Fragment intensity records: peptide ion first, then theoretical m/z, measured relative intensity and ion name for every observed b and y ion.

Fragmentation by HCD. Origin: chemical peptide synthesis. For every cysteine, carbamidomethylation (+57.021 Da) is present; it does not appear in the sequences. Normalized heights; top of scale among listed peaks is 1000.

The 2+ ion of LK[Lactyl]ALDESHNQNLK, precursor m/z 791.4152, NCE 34
'314.207': 1000 <b(2)>
'385.245': 955 <b(3)>
'1268.623': 415 <y(11)>
'147.113': 390 <y(1)>
'1084.502': 288 <y(9)>
'840.432': 255 <y(7)>
'616.341': 252 <y(5)>
'374.240': 236 <y(3)>

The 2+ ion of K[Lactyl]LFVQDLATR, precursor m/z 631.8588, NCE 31
'949.510': 1000 <y(8)>
'703.373': 390 <y(6)>
'802.442': 368 <y(7)>
'461.276': 349 <b(3)>
'314.207': 344 <b(2)>
'460.288': 166 <y(4)>
'575.315': 149 <y(5)>
'1062.594': 136 <y(9)>
'803.430': 116 <b(6)>
'175.119': 70 <y(1)>
'347.204': 64 <y(3)>
'276.167': 46 <y(2)>
'560.344': 24 <b(4)>
'475.259': 14 <y(8)++>
'352.190': 5 <y(6)++>
'688.403': 5 <b(5)>
'531.801': 4 <y(9)++>
'916.514': 2 <b(7)>
'401.725': 1 <y(7)++>
'288.161': 1 <y(5)++>

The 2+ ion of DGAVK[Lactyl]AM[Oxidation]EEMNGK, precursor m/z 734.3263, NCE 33
'244.093': 1000 <b(3)>
'925.375': 589 <y(8)>
'173.056': 518 <b(2)>
'1125.491': 396 <y(9)>
'854.338': 201 <y(7)>
'318.177': 176 <y(3)>
'449.218': 170 <y(4)>
'147.113': 160 <y(1)>
'204.134': 145 <y(2)>
'343.161': 133 <b(4)>
'563.249': 124 <y(9)++>
'707.303': 116 <y(6)>
'578.260': 100 <y(5)>
'1224.560': 68 <y(10)>
'543.277': 53 <b(5)>
'612.784': 41 <y(10)++>
'614.314': 34 <b(6)>

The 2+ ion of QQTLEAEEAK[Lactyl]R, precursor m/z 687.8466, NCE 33
'775.394': 1000 <y(6)>
'904.437': 920 <y(7)>
'1118.569': 829 <y(9)>
'1017.521': 429 <y(8)>
'704.357': 380 <y(5)>
'575.315': 351 <y(4)>
'671.336': 321 <b(6)>
'175.119': 294 <y(1)>
'446.272': 211 <y(3)>
'257.124': 195 <b(2)>
'375.235': 57 <y(2)>
'358.172': 35 <b(3)>
'1246.627': 29 <y(10)>
'471.256': 8 <b(4)>
'600.299': 8 <b(5)>

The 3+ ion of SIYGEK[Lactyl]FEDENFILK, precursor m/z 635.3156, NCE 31
'201.123': 1000 <b(2)>
'878.462': 837 <y(7)>
'1007.504': 684 <y(8)>
'550.251': 605 <b(5)>
'260.197': 594 <y(2)>
'147.113': 574 <y(1)>
'1154.573': 499 <y(9)>
'634.392': 396 <y(5)>
'373.281': 262 <y(3)>
'763.435': 253 <y(6)>
'520.349': 201 <y(4)>
'852.412': 164 <y(13)++>
'750.367': 140 <b(6)>
'364.187': 113 <b(3)>
'375.687': 93 <b(6)++>
'1354.689': 82 <y(10)>
'421.208': 68 <b(4)>
'677.848': 67 <y(10)++>
'577.790': 44 <y(9)++>
'897.435': 33 <b(7)>
'1270.547': 31 <b(10)>
'1531.659': 24 <b(12)>
'635.777': 22 <b(10)++>
'770.880': 17 <y(12)++>
'1540.753': 14 <y(12)>
'766.333': 10 <b(12)++>
'317.700': 7 <y(5)++>
'1141.505': 7 <b(9)>
'1026.478': 5 <b(8)>
'1384.590': 4 <b(11)>
'439.735': 3 <y(7)++>
'513.743': 2 <b(8)++>

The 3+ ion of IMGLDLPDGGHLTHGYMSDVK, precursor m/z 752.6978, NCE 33
'807.372': 1000 <y(15)++>
'246.181': 505 <y(2)>
'302.153': 502 <b(3)>
'147.113': 368 <y(1)>
'245.132': 352 <b(2)>
'701.333': 309 <y(13)++>
'863.914': 309 <y(16)++>
'1037.472': 294 <y(9)>
'799.365': 284 <y(7)>
'1613.738': 267 <y(15)>
'1006.481': 245 <y(19)++>
'936.424': 179 <y(8)>
'921.428': 153 <y(17)++>
'448.240': 143 <y(4)>
'1150.556': 132 <y(10)>
'1401.658': 120 <y(13)>
'579.281': 119 <y(5)>
'530.264': 109 <b(5)>
'1219.614': 106 <b(12)>
'1072.001': 94 <y(20)++>
'742.344': 94 <y(6)>
'1287.615': 81 <y(11)>
'729.364': 69 <b(14)++>
'969.471': 57 <b(10)>
'1516.685': 56 <y(14)>
'672.822': 51 <y(12)++>
'361.208': 51 <y(3)>
'977.970': 41 <y(18)++>
'758.846': 36 <y(14)++>

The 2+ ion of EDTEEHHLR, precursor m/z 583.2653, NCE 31
'425.262': 1000 <y(3)>
'562.321': 958 <y(4)>
'175.119': 945 <y(1)>
'461.230': 791 <y(7)++>
'288.203': 632 <y(2)>
'245.077': 540 <b(2)>
'518.744': 422 <y(8)++>
'410.707': 417 <y(6)++>
'691.363': 370 <y(5)>
'741.269': 349 <b(6)>
'820.406': 299 <y(6)>
'921.454': 253 <y(7)>
'878.328': 145 <b(7)>
'281.664': 131 <y(4)++>
'346.124': 118 <b(3)>
'346.185': 115 <y(5)++>
'604.210': 14 <b(5)>

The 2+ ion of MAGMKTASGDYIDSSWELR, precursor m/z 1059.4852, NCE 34
'1428.613': 1000 <b(14)>
'175.119': 956 <y(1)>
'288.203': 836 <y(2)>
'777.389': 667 <y(6)>
'1427.644': 492 <y(12)>
'892.416': 463 <y(7)>
'1168.563': 388 <y(9)>
'417.246': 379 <y(3)>
'1340.612': 353 <y(11)>
'1498.681': 319 <y(13)>
'1005.500': 156 <y(8)>
'1599.729': 150 <y(14)>
'690.357': 125 <y(5)>